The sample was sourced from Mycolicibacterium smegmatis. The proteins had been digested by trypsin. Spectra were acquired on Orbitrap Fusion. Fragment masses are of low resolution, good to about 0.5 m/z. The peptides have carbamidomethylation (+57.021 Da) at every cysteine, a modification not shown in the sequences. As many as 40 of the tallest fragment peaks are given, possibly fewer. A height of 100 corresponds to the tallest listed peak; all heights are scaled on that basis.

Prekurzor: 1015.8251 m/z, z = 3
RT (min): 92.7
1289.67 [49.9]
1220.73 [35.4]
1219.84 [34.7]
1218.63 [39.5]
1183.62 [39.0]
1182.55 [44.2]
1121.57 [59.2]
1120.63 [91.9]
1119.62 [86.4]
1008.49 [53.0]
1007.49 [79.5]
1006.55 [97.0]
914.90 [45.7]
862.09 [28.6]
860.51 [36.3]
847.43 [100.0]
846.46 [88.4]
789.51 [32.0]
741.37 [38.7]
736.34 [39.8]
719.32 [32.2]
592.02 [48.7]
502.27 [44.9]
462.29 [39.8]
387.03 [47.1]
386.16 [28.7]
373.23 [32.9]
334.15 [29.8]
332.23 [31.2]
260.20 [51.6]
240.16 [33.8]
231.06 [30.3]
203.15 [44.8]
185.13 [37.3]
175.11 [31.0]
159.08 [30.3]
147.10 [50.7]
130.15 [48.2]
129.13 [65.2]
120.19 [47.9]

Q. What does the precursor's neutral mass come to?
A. The calculation (m/z − 1.00728) × 3 returns 3044.453 Da.

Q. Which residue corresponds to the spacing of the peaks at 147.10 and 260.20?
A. Spacing 113.10 -> leucine or isoleucine (L/I), residue mass 113.08.

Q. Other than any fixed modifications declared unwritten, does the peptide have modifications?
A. No modifications to list.

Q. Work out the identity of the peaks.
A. F immonium 120.19, y1-H2O 129.13, y1 147.10, a2 175.11, b2-H2O 185.13, b2 203.15, y2 260.20, y3 373.23, y7-H2O^2 386.16, y4 502.27, b10^2 592.02, b6-NH3 719.32, b6 736.34, y7 789.51, y8 846.46, b16^2 914.90, y9 1006.55, y10 1119.62, b10 1182.55, b10 M+1 1183.62, y11 1218.63, y12 1289.67

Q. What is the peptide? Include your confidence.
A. TTFKEETETDLFGEQAVLCGGTEELIK, high

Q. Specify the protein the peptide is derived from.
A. Ketol-acid reductoisomerase (NADP(+)) (ilvC, A0QUX8), residues 183 to 209.

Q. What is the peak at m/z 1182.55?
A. The identity of the m/z 1182.55 peak is b10: the first 10 residues (TTFKEETETD), charge 1+.